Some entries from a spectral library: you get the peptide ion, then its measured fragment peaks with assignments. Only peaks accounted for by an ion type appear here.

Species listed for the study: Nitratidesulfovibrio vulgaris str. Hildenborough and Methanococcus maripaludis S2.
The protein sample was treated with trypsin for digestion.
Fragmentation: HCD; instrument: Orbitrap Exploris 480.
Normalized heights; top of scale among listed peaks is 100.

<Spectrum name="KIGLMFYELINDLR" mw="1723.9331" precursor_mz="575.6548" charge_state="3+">
<mz>102.055 104.054 120.081 136.076 175.119 199.180 227.177 230.077 251.123 265.119 271.176 279.118 283.145 284.199 288.204 293.113 302.155 307.171 311.141 315.684 343.162 403.231 412.294 440.184 449.224 500.245 515.340 517.274 543.333 613.328 630.358 662.408 672.385 690.402 726.410 743.444 825.471 853.463 872.486 954.512 982.512 1035.541 1067.599 1095.593</mz>
<intensity>18 6 27 73 10 8 3 3 2 3 3 3 6 2 75 10 4 2 4 6 3 10 6 4 6 8 4 100 17 3 85 9 2 46 2 52 4 20 30 5 41 7 4 19</intensity>
<label>"imm(E)" "imm(M)" "imm(F)" "imm(Y)" "y1+" "LI-CO internal" "LI internal" "ND internal" "MF-CO internal" "YE-CO internal" "y2-NH3+" "MF internal" "FY-CO internal" "IGL internal" "y2+" "YE internal" "GLM internal" "y5-NH3++" "FY internal" "y5++" "IND internal" "y3+" "b4+" "FYE internal" "GLMF internal" "y4-NH3+" "a5+" "y4+" "b5+" "y5-NH3+" "y5+" "a6+" "b6-H2O+" "b6+" "y6-NH3+" "y6+" "a7+" "b7+" "y7+" "a8+" "b8+" "y8+" "a9+" "b9+"</label>
</Spectrum>
Confidence: high, 99%

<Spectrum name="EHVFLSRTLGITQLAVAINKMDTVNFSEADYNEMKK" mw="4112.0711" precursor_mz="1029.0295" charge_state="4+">
<mz>120.081 129.102 136.075 147.113 249.099 267.109 366.178 435.237 570.812 627.360 668.877 669.367 677.879 732.907 738.330 741.908 789.434 789.947 798.452 812.398 833.967 883.511 919.032 927.428 998.470 1024.765 1025.021 1025.271 1127.497 1139.025 1174.550 1214.537 1215.565 1224.078 1249.979 1253.716 1259.614 1260.111 1261.659 1270.178 1282.998 1316.164 1361.612 1376.741 1475.639</mz>
<intensity>23 53 17 20 38 100 76 19 34 37 30 19 23 52 17 78 23 18 83 35 91 37 29 33 39 30 53 44 38 24 52 58 46 37 26 38 39 74 19 18 25 29 23 19 38</intensity>
<label>"imm(F)" "y1-H2O+" "imm(Y)" "y1+" "b2-H2O+" "b2+" "b3+" "b7++" "b10++" "b11++" "b12-H2O++" "b12-NH3++" "b12++" "b13-H2O++" "y12++" "b13++" "b14-H2O++" "b14-NH3++" "b14++" "y6+" "b15++" "b16++" "b17++" "y7+" "y8+" "precursor-NH3++++" "precursor-NH3++++ isotope" "precursor-NH3++++ 2nd isotope" "y9+" "y19++" "y20++" "y10+" "y21-NH3++" "y21++" "y33+++" "b11+" "y22++" "y22++ isotope" "b23-NH3++" "b23++" "y34+++" "y23++" "y11+" "b25++" "y12+"</label>
</Spectrum>
Confidence: high, 99%

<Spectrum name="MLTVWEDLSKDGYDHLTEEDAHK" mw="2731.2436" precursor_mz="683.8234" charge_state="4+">
<mz>104.053 110.072 129.103 147.113 159.092 173.129 187.145 201.125 215.140 217.138 245.133 284.172 286.157 316.130 328.170 346.180 355.210 427.242 431.159 540.262 599.282 679.570 701.311 707.821 728.323 763.345 765.330 796.371 811.356 829.374 830.059 867.750 872.896 929.443 942.455 977.945 978.441 986.955 1042.472 1051.481 1079.521 1135.512 1144.518 1194.544</mz>
<intensity>33 21 9 8 22 34 7 11 9 100 26 7 4 6 9 9 13 5 7 7 4 5 6 8 6 43 7 13 4 33 25 9 15 8 11 4 6 17 8 19 5 5 26 5</intensity>
<label>"imm(M)" "imm(H)" "y1-H2O+" "y1+" "imm(W)" "TV-CO internal" "LT-CO internal" "TV internal" "LT internal" "a2+" "b2+" "y2+" "VW internal" "WE internal" "b3-H2O+" "b3+" "y3+" "b4-H2O+" "WED internal" "y9++" "y5+" "precursor-NH3++++" "y18+++" "y12++" "y6+" "y19+++" "y13++" "y20+++" "y7-H2O+" "y7+" "y21+++" "y22+++" "y15++" "y16++" "y8+" "y17-H2O++" "y17-NH3++" "y17++" "y18-H2O++" "y18++" "y9+" "y19-H2O++" "y19++" "y10+"</label>
</Spectrum>
Confidence: high, 99%